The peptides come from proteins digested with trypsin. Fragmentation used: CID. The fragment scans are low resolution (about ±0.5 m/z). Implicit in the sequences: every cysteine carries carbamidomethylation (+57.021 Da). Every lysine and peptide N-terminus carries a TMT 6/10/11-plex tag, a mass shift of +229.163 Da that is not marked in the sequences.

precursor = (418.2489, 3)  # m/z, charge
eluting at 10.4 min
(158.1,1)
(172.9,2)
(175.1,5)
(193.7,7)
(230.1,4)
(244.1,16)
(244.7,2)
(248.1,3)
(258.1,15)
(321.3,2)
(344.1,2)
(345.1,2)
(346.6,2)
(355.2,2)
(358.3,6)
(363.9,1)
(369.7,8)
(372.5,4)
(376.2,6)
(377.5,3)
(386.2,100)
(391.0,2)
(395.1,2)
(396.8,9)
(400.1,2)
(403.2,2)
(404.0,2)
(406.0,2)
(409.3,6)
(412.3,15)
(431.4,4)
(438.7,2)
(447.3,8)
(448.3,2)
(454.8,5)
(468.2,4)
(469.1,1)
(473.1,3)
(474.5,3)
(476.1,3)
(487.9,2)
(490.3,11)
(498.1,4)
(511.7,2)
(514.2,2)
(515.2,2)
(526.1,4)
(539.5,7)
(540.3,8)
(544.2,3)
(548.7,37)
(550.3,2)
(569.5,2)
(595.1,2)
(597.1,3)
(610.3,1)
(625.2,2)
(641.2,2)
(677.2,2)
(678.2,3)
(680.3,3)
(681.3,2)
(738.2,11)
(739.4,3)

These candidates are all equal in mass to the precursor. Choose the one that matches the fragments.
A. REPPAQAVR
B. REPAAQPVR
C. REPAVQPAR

Result: A, REPPAQAVR.

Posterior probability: 0.99
Interpreted peaks:
175.1: y1
345.1: y3
473.1: y4
544.2: y5
641.2: y6
738.2: y7
369.7: y7++
386.2: b1
258.1: b2++
454.8: b6++
490.3: b7++
358.3: a1
412.3: precursor-H2O+++
739.4: y7 isotope